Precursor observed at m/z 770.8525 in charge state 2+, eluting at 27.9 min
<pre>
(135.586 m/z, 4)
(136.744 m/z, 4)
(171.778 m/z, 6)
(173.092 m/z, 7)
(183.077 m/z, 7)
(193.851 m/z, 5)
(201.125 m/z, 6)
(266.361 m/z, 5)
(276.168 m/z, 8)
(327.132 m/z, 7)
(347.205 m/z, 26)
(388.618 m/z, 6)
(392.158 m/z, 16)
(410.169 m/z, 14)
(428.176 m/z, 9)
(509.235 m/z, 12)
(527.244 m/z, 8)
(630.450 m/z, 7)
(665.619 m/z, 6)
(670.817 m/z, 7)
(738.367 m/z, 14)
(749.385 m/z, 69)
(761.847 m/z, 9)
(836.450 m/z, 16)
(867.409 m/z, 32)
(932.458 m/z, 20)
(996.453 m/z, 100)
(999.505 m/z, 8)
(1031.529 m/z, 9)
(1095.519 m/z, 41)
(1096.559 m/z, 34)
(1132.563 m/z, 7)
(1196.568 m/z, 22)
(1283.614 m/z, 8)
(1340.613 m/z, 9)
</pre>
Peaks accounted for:
y2 276.168
y3 347.205
y6 738.367
y7 867.409
y8 996.453
y9 1095.519
y10 1196.568
y12 1340.613
y12^2+ 670.817
y8-CH4SO 932.458
y9-CH4SO 1031.529
b2-H2O 183.077
b4-H2O 327.132
b5-H2O 428.176
b6-H2O 527.244
a2 173.092
prec-H2O^2+ 761.847
int TV 201.125
Candidate sequences: {"EAGSTVEEMM[Oxidation]IATR": "low", "EAGSTVEEM[Oxidation]MIATR": "low"}
The fragments leave the site open.
From protein: Glutamyl-tRNA(Gln) amidotransferase subunit A (gatA1, A0A0D8FW34)
Residues: 334-347
Precursor neutral mass: 1539.690 Da

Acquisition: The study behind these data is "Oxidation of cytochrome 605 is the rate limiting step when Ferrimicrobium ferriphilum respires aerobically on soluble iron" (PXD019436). The sample was taken from Ferrimicrobium acidiphilum DSM 19497. Sample conditions: strain: DSM 19497; material: cells. Cleaved with trypsin. Measured on Orbitrap Fusion (HCD).